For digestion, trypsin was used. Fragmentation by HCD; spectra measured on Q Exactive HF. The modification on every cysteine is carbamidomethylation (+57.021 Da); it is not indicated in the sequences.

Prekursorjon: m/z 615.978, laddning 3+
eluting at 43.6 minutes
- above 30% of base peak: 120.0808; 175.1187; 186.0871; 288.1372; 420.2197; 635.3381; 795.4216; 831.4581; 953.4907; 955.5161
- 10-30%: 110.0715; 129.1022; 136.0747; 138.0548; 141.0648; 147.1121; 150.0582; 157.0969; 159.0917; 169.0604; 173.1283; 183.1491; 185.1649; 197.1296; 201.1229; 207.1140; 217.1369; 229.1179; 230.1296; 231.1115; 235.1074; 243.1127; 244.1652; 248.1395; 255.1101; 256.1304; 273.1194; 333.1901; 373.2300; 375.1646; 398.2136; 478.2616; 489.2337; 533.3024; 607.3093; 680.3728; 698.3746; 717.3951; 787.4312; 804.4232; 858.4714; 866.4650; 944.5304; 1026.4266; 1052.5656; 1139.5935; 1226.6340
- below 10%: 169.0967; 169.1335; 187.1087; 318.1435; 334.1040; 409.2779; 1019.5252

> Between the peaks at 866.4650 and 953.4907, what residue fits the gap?
gap=87.0257; residue=serine (S); residue mass=87.0320

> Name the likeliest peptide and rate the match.
* ANSFTVSSVSAPSWLHR (confidence 99%)

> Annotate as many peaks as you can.
795.4216 y6 | 953.4907 y8 | 120.0808 imm F | 175.1187 y1 | 186.0871 b2 | 398.2136 y6++ | 1226.6340 y11 | 169.0604 b2-NH3 | 866.4650 y7 | 110.0715 imm H | 159.0917 imm W | 698.3746 y5 | 273.1194 b3 | 1139.5935 y10 | 256.1304 internal-SAP | 680.3728 y5-H2O | 1052.5656 y9 | 255.1101 b3-H2O

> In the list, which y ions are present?
y1, y5, y6, y7, y8, y9, y10 and y11.

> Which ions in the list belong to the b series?
b2 and b3.